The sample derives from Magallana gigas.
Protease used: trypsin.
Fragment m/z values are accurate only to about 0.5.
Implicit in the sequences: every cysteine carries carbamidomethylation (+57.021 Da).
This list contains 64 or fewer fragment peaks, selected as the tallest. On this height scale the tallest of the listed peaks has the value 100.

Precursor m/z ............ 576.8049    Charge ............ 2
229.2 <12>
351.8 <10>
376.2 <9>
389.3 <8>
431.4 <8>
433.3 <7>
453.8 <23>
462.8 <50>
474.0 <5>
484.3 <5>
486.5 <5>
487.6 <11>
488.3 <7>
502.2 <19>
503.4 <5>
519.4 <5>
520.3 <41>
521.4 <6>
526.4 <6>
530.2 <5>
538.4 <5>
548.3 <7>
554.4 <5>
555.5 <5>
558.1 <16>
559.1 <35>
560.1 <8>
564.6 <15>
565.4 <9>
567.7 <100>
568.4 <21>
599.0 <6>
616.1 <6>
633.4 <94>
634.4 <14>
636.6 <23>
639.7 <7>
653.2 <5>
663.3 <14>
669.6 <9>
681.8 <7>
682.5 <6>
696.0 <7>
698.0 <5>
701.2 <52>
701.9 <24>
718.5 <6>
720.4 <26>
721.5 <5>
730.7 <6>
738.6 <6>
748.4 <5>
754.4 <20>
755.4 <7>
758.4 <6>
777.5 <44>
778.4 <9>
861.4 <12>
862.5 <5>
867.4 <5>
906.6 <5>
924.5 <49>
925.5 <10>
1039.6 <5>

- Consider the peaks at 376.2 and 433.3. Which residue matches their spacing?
  The interval measures 57.1 and matches glycine (G), residue mass 57.0.

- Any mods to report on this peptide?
  No, there is none to report.

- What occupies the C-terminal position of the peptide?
  That is arginine (R).

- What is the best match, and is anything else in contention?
  LDFGSPFTIR (99%)

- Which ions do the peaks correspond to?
  567.7 is precursor-18^2 | 633.4 is y5 | 462.8 is y8^2 | 924.5 is y8 | 777.5 is y7 | 520.3 is b5 | 720.4 is y6 | 453.8 is y8-18^2 | 502.2 is b5-18 | 634.4 is y5 iso1 | 229.2 is b2 | 351.8 is y6-18^2 | 925.5 is y8 iso1 | 376.2 is b3 | 778.4 is y7 iso1 | 389.3 is y3 | 433.3 is b4 | 521.4 is b5 iso1 | 906.6 is y8-18 | 721.5 is y6 iso1 | 503.4 is b5-18 iso1 | 1039.6 is y9